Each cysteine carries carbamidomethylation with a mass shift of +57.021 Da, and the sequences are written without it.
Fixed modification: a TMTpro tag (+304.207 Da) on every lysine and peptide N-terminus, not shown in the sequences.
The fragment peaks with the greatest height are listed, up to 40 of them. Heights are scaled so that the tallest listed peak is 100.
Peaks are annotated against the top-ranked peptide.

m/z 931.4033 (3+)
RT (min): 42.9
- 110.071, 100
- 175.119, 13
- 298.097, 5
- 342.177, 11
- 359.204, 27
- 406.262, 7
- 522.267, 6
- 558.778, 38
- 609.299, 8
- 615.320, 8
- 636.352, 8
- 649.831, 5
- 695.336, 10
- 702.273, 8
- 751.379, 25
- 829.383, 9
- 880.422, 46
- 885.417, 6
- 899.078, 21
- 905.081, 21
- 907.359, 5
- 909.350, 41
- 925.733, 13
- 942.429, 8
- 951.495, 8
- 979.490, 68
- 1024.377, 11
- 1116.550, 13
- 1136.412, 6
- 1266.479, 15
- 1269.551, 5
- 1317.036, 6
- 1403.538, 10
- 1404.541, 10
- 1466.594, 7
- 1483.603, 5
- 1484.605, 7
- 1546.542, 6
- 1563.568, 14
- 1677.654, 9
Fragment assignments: 175.12 is y(1)+, 359.20 is y(3)+, 522.27 is y(4)+, 609.30 is y(5)+, 909.35 is y(7)+, 1024.38 is y(8)+, 1266.48 is y(10)+, 1403.54 is y(11)+, 702.27 is y(11)++, 1563.57 is y(12)+, 907.36 is y(14)++, 406.26 is b(1)+, 636.35 is b(3)+, 751.38 is b(4)+, 880.42 is b(5)+, 979.49 is b(6)+, 1116.55 is b(7)+, 558.78 is b(7)++, 615.32 is b(8)++, 695.34 is b(9)++, 942.43 is b(13)++, 342.18 is y(3)-NH3+, 1546.54 is y(12)-NH3+, 951.50 is a(6)+, 925.73 is precursor-NH3+++, 298.10 is internal CH, 110.07 is imm(H), 1404.54 is y(11)+ M+1
First choice: TTEDEVHICHNQDGY[Phospho]SYPSR, almost certain
Modifications: phosphorylation on Y15
Chemical formula: C108[13C]7H172N31[15N]2O44PS
Calculated mass: 2791.1870 Da
Mass error: +0.4 ppm
Intensity explained: 84%
Species: Homo sapiens
Precursor neutral mass: 2791.188 Da
Order not fixed by the main ion series: T2-E3, N11-Q12, G14-Y15, P18-S19

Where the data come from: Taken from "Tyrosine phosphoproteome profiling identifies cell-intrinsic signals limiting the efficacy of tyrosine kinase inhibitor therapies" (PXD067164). The specimen is from Homo sapiens. Urea lysis, reduction/alkylation, trypsin digestion, C18 desalting, TMTpro labelling and pooling, anti-phosphotyrosine (4G10, PT-66) immunoprecipitation plus Fe-NTA enrichment; 140-min C18 nanoLC gradient, DDA on Orbitrap Exploris 480. Conditions of this sample: material: cultured cancer cells; medium: RPMI-1640 with 10% FBS; extract: phosphotyrosine peptide immunoprecipitation then Fe-NTA enrichment. Proteins were subjected to digestion with trypsin. Fragment spectra were generated by HCD and measured on Orbitrap Exploris 480.